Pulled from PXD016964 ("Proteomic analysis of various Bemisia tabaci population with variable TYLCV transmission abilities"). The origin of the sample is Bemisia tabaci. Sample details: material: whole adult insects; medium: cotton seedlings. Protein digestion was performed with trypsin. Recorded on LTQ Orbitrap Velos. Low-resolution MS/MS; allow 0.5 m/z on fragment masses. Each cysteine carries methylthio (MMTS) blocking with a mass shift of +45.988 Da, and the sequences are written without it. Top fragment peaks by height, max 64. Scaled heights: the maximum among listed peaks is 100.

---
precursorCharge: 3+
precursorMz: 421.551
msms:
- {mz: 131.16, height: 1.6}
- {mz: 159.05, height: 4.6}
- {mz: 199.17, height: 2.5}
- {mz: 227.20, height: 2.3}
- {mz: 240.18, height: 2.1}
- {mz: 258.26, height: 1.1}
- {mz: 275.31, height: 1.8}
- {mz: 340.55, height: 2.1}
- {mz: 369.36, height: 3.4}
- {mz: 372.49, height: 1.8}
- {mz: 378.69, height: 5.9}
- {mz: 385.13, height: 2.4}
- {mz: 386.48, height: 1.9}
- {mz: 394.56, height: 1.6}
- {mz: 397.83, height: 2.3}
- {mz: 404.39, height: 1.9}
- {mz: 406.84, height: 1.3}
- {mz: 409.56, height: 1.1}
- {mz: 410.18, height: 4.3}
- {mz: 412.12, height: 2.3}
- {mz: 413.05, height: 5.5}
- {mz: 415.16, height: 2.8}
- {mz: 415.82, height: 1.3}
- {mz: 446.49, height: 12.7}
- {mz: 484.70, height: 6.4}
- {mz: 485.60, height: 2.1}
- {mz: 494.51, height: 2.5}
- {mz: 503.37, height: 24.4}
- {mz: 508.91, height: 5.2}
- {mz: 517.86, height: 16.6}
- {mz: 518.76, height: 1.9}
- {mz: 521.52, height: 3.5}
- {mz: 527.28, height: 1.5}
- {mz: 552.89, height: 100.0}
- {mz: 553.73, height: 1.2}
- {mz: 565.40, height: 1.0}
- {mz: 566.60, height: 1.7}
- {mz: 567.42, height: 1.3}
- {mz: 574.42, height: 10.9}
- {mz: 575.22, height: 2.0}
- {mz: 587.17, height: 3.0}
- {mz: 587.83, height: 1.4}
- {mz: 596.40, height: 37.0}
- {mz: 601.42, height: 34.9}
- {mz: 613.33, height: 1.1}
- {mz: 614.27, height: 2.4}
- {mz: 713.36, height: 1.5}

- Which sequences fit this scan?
  1. ASVNPDKFEQK 99%

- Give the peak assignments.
  159.05: b_2+, 240.18: b_3-H2O+, 446.49: y_7++, 503.37: y_8++, 552.89: y_9++, 596.40: y_10++